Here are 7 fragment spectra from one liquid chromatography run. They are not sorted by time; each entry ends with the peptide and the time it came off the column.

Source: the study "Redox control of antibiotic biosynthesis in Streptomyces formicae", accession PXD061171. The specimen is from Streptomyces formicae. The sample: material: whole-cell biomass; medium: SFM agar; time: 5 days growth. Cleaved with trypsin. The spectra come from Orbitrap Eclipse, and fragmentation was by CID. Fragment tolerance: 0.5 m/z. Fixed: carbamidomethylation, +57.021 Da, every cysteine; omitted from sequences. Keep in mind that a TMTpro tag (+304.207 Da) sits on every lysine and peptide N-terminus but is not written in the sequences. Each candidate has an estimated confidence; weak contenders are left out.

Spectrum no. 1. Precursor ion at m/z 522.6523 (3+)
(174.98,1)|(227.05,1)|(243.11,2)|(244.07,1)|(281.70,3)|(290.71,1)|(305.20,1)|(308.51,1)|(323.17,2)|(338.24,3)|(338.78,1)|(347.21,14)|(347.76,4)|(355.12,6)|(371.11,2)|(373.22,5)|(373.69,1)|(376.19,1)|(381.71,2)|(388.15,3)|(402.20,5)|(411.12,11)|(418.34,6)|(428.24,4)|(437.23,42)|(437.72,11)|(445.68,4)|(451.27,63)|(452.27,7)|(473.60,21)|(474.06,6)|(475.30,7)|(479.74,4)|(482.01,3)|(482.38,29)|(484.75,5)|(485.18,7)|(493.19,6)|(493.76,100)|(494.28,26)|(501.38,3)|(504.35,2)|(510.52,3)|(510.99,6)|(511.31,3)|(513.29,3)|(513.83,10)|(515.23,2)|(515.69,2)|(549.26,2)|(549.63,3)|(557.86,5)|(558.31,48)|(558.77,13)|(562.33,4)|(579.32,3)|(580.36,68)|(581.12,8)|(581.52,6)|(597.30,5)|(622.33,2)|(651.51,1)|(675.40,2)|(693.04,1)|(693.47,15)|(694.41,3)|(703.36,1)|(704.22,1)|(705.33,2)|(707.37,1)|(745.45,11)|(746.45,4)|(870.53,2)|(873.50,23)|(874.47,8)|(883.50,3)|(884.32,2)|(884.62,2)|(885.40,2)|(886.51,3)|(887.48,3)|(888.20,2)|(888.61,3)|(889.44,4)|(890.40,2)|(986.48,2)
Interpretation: LTPEQLEK, 99%
Fragment matches: 451.27 is y(1) | 580.36 is y(2) | 693.47 is y(3) | 347.21 is y(3)²⁺ | 411.12 is y(4)²⁺ | 418.34 is b(1) | 745.45 is b(4) | 373.22 is b(4)²⁺ | 873.50 is b(5) | 437.23 is b(5)²⁺ | 493.76 is b(6)²⁺ | 558.31 is b(7)²⁺ | 562.33 is y(2)-H2O | 501.38 is b(2)-H2O | 452.27 is y(1) 13C | 694.41 is y(3) 13C | 746.45 is b(4) 13C | 874.47 is b(5) 13C
Eluted at 65.7 min

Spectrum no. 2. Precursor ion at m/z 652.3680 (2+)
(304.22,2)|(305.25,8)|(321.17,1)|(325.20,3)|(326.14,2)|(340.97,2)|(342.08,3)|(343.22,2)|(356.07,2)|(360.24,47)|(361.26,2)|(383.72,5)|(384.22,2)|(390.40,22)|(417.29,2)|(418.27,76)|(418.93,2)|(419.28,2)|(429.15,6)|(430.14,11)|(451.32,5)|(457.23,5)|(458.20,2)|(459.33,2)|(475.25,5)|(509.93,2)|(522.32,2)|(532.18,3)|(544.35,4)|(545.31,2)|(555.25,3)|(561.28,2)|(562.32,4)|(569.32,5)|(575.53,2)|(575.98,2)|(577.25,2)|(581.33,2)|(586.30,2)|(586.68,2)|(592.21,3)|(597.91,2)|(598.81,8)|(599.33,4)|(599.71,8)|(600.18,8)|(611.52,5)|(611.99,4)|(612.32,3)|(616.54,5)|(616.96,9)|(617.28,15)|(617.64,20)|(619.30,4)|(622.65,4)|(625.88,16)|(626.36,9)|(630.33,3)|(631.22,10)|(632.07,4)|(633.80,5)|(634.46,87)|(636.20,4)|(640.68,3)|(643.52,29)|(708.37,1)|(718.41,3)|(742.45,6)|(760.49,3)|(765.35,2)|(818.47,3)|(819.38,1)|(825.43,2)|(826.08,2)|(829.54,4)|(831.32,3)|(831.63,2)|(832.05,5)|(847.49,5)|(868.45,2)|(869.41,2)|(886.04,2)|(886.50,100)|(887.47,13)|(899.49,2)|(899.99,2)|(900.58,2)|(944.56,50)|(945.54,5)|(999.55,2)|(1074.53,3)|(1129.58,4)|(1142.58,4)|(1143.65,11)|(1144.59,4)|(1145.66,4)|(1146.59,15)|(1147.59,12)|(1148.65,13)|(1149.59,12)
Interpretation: IPAGVSDGQR, 99%
Fragment matches: 360.24 is y(3) | 475.25 is y(4) | 562.32 is y(5) | 718.41 is y(7) | 886.50 is y(9) | 418.27 is b(1) | 742.45 is b(5) | 829.54 is b(6) | 944.56 is b(7) | 1129.58 is b(9) | 457.23 is y(4)-H2O | 544.35 is y(5)-H2O | 868.45 is y(9)-H2O | 390.40 is a(1) | 361.26 is y(3) 13C | 887.47 is y(9) 13C | 945.54 is b(7) 13C
Eluted at 50.0 min

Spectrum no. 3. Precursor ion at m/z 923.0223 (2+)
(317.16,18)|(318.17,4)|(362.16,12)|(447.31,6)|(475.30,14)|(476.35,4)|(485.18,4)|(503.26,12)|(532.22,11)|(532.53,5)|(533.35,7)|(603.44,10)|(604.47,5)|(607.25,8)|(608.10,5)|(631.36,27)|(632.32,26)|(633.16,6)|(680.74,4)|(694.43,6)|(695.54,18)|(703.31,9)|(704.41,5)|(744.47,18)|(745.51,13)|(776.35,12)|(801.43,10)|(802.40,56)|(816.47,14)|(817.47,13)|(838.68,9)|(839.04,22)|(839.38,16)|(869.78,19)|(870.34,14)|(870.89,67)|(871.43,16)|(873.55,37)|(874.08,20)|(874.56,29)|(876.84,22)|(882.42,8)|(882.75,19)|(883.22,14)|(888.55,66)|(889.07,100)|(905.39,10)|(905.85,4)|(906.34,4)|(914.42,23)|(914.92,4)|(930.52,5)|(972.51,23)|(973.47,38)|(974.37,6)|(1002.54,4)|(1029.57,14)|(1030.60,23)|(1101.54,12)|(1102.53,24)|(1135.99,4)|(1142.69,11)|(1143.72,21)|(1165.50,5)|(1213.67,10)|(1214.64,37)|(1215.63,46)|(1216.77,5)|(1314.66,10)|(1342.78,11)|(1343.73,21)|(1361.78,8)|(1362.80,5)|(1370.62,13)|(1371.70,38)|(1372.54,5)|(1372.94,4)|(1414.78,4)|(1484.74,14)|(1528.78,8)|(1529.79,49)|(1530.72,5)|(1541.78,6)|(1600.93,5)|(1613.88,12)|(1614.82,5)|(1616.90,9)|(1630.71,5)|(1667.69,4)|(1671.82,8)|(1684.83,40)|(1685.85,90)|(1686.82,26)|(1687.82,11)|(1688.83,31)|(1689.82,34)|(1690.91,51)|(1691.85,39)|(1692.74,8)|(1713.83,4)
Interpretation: GLGVLEGVLAEADAAR, 99%
Fragment matches: 317.16 is y(3) | 503.26 is y(5) | 632.32 is y(6) | 703.31 is y(7) | 816.47 is y(8) | 972.51 is y(10) | 1101.54 is y(11) | 1214.64 is y(12) | 1370.62 is y(14) | 362.16 is b(1) | 475.30 is b(2) | 532.22 is b(3) | 631.36 is b(4) | 744.47 is b(5) | 873.55 is b(6) | 930.52 is b(7) | 1029.57 is b(8) | 1142.69 is b(9) | 1213.67 is b(10) | 1342.78 is b(11) | 1528.78 is b(13) | 485.18 is y(5)-H2O | 447.31 is a(2) | 603.44 is a(4) | 476.35 is b(2) 13C | 633.16 is y(6) 13C | 704.41 is y(7) 13C
Eluted at 101.2 min

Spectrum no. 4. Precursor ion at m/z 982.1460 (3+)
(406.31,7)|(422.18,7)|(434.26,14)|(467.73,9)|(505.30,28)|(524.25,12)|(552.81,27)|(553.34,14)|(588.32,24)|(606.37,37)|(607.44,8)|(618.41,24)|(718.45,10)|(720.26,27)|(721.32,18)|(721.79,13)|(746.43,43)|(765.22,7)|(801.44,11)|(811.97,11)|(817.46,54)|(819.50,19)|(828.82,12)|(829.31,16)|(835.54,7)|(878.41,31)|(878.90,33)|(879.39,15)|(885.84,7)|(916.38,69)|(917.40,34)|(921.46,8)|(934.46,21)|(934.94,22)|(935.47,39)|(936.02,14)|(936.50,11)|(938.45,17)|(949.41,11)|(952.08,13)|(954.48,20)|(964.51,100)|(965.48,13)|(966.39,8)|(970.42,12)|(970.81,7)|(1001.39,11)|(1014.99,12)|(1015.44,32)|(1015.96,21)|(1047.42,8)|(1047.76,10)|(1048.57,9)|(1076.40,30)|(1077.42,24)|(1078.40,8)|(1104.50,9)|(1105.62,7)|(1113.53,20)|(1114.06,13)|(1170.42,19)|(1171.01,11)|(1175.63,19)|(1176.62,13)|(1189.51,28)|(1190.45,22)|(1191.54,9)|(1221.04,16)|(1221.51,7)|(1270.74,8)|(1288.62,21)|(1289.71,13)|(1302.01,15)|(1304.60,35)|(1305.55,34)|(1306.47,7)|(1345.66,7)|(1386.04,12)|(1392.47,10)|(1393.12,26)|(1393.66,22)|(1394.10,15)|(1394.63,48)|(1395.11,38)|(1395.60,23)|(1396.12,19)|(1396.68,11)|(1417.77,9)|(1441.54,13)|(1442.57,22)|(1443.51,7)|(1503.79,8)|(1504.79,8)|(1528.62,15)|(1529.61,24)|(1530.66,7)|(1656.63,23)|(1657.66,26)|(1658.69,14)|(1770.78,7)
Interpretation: TVTPCALGALGASHDLCPVGCCPAR, 99%
Fragment matches: 720.26 is y(6) | 916.38 is y(8) | 1076.40 is y(9) | 1189.51 is y(10) | 1304.60 is y(11) | 1441.54 is y(12) | 721.79 is y(12)²⁺ | 1528.62 is y(13) | 765.22 is y(13)²⁺ | 1656.63 is y(15) | 829.31 is y(15)²⁺ | 885.84 is y(16)²⁺ | 949.41 is y(18)²⁺ | 406.31 is b(1) | 505.30 is b(2) | 606.37 is b(3) | 934.46 is b(6) | 1047.42 is b(7) | 1175.63 is b(9) | 1288.62 is b(10) | 1345.66 is b(11) | 1503.79 is b(13) | 878.90 is b(15)²⁺ | 935.47 is b(16)²⁺ | 1015.44 is b(17)²⁺ | 1113.53 is b(19)²⁺ | 1221.51 is b(21)²⁺ | 1270.74 is b(10)-H2O | 811.97 is b(14)-H2O²⁺ | 835.54 is a(5) | 588.32 is b(3)-H2O or b(9)²⁺ | 607.44 is b(3) 13C | 917.40 is y(8) 13C | 1077.42 is y(9) 13C | 1176.62 is b(9) 13C | 1190.45 is y(10) 13C | 1289.71 is b(10) 13C | 1305.55 is y(11) 13C | 1504.79 is b(13) 13C | 1657.66 is y(15) 13C
Eluted at 73.8 min

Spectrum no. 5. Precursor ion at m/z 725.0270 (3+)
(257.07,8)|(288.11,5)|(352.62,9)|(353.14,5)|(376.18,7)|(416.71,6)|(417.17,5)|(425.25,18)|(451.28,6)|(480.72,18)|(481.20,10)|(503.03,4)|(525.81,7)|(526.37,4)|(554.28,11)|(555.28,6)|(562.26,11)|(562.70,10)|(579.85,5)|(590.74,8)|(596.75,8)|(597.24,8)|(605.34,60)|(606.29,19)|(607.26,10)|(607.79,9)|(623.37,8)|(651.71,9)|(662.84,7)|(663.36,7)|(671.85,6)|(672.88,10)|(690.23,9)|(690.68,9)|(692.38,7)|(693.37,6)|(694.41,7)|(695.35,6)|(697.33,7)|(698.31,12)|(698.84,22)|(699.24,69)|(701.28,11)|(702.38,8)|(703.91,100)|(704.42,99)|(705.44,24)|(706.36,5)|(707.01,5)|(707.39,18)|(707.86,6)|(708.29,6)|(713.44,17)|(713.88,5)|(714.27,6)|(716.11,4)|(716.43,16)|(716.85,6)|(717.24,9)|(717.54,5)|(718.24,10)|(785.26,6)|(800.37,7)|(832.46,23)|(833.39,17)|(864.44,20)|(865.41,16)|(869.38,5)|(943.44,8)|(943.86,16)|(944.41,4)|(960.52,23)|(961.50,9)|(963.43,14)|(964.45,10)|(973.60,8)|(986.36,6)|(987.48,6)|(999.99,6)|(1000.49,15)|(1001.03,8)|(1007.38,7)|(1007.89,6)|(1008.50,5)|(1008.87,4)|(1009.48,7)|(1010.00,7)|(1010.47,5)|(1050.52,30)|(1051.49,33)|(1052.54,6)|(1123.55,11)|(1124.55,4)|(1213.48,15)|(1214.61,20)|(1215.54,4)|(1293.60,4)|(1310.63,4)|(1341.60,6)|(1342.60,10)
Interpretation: ANDVQQYSVM[+15.9949]YEHLR, 99%
Fragment matches: 288.11 is y(2) | 425.25 is y(3) | 554.28 is y(4) | 864.44 is y(6) | 963.43 is y(7) | 1050.52 is y(8) | 525.81 is y(8)²⁺ | 1213.48 is y(9) | 1341.60 is y(10) | 376.18 is b(1) | 605.34 is b(3) | 704.42 is b(4) | 832.46 is b(5) | 960.52 is b(6) | 1123.55 is b(7) | 943.86 is b(13)²⁺ | 999.99 is b(14)²⁺ | 562.26 is b(7)²⁺ or y(13)³⁺ | 606.29 is b(3) 13C | 705.44 is b(4) 13C | 961.50 is b(6) 13C | 964.45 is y(7) 13C | 1124.55 is b(7) 13C
Eluted at 59.4 min

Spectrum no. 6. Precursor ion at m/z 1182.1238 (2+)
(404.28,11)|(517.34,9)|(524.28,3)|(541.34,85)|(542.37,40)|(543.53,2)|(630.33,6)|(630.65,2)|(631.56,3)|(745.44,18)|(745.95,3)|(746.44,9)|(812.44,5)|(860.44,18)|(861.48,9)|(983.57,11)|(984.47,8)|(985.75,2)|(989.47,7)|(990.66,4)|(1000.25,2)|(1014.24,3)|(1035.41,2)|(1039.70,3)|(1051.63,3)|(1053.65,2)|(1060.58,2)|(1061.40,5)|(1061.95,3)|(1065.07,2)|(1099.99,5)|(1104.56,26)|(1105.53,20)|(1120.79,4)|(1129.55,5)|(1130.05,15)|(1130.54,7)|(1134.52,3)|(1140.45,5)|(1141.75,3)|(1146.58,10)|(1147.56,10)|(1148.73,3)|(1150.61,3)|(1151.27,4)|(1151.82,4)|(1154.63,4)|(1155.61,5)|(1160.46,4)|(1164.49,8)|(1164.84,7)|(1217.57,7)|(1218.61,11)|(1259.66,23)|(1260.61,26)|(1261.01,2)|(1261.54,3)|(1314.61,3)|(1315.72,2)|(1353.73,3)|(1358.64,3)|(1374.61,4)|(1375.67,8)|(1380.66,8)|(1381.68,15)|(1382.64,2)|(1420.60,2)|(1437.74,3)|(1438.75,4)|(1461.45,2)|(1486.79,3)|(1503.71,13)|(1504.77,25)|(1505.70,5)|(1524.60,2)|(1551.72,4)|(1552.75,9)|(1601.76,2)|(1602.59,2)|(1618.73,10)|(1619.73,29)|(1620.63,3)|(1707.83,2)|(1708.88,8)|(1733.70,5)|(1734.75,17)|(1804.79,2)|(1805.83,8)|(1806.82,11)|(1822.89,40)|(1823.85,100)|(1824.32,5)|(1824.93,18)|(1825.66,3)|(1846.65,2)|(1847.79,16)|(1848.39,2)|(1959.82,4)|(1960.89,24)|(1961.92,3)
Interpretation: VLLDDEDLYGNGVDPVAVR, 99%
Fragment matches: 541.34 is y(5) | 812.44 is y(8) | 983.57 is y(10) | 1146.58 is y(11) | 1259.66 is y(12) | 1374.61 is y(13) | 1503.71 is y(14) | 1618.73 is y(15) | 1733.70 is y(16) | 404.28 is b(1) | 517.34 is b(2) | 745.44 is b(4) | 860.44 is b(5) | 989.47 is b(6) | 1104.56 is b(7) | 1217.57 is b(8) | 1380.66 is b(9) | 1437.74 is b(10) | 1551.72 is b(11) | 1707.83 is b(13) | 1822.89 is b(14) | 524.28 is y(5)-NH3 | 1129.55 is y(11)-NH3 | 1486.79 is y(14)-NH3 | 1601.76 is y(15)-NH3 | 1804.79 is b(14)-H2O | 1805.83 is b(14)-NH3 | 542.37 is y(5) 13C | 861.48 is b(5) 13C | 984.47 is y(10) 13C | 990.66 is b(6) 13C | 1105.53 is b(7) 13C | 1602.59 is y(15)-NH3 13C
Eluted at 87.1 min

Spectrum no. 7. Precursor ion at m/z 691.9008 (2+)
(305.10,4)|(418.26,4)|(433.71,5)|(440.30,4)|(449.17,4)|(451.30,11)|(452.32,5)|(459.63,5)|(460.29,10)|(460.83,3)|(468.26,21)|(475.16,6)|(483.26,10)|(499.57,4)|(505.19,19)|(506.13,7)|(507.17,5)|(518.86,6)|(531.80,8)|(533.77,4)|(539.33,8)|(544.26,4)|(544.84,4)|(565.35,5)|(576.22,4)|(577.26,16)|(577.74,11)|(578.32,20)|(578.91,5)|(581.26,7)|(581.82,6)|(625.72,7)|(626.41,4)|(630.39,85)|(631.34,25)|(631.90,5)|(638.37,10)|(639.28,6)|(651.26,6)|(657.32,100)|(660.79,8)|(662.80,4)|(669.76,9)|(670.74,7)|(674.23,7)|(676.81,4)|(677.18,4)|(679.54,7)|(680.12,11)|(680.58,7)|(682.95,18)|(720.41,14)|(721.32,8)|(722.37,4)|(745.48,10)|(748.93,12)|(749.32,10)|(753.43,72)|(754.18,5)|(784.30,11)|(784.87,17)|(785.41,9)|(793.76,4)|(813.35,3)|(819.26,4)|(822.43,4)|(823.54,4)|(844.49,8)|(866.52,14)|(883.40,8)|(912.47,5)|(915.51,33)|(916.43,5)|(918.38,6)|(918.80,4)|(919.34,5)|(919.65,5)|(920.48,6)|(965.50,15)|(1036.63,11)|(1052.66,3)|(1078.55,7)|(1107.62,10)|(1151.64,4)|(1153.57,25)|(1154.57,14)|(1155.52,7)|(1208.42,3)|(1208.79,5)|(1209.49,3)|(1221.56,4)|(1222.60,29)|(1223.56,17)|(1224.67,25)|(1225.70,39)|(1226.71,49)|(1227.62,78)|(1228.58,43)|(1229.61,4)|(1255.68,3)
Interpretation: YAVDLVAATR, 99%
Fragment matches: 418.26 is y(4) | 630.39 is y(6) | 745.48 is y(7) | 844.49 is y(8) | 915.51 is y(9) | 468.26 is b(1) | 539.33 is b(2) | 638.37 is b(3) | 753.43 is b(4) | 866.52 is b(5) | 965.50 is b(6) | 1036.63 is b(7) | 1107.62 is b(8) | 1208.79 is b(9) | 440.30 is a(1) | 682.95 is p-H2O²⁺ | 631.34 is y(6) 13C | 916.43 is y(9) 13C
Eluted at 72.2 min